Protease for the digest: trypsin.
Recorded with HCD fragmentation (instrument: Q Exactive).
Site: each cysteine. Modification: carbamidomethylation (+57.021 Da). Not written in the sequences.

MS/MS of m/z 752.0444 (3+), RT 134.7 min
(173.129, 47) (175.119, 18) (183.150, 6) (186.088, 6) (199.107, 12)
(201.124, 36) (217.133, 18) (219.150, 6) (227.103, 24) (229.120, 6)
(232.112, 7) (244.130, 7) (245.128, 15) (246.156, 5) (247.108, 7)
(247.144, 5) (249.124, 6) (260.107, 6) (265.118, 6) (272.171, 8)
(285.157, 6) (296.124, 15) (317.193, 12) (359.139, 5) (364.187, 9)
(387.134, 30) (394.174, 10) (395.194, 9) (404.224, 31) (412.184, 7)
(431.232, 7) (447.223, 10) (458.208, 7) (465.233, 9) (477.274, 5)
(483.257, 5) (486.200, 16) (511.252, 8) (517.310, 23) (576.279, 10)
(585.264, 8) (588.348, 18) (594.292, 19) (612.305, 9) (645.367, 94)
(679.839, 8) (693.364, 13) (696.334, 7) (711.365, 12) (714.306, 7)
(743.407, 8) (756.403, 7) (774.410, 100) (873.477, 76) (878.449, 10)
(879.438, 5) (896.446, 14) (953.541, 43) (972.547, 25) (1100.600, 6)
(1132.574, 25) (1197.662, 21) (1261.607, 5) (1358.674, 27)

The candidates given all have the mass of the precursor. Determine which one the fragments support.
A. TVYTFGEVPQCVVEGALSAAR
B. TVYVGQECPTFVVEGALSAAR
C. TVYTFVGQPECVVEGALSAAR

C fits best. Ion types: b and y; matched: 15 for A, 13 for B and 20 for C.

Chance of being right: 0.99
Assignments: 774.410 = y8, 645.367 = y7, 873.477 = y9, 173.129 = a2, 201.124 = b2, 404.224 = y4, 387.134 = int PEC, 1358.674 = y13, 1132.574 = y11, 972.547 = y10, 227.103 = int PE, 517.310 = y5, 594.292 = b5-H2O, 175.119 = y1, 588.348 = y6, 486.200 = int PECV, 896.446 = b8, 693.364 = b6-H2O, 317.193 = y3, 711.365 = b6, 199.107 = int PE-CO, 878.449 = b8-H2O, 447.223 = b4-H2O, 394.174 = int YTF-H2O, 465.233 = b4, 364.187 = b3, 612.305 = b5, 511.252 = int VYTF, 679.839 = y13^2, 412.184 = int YTF, 756.403 = y8-H2O, 232.112 = int CV-CO, 247.108 = int YT-H2O, 285.157 = int VGQ, 186.088 = int GQ, 229.120 = int VE, 265.118 = int YT, 260.107 = int CV, 219.150 = int FV-CO, 249.124 = int TF, 1261.607 = y12, 246.156 = y2, 247.144 = int FV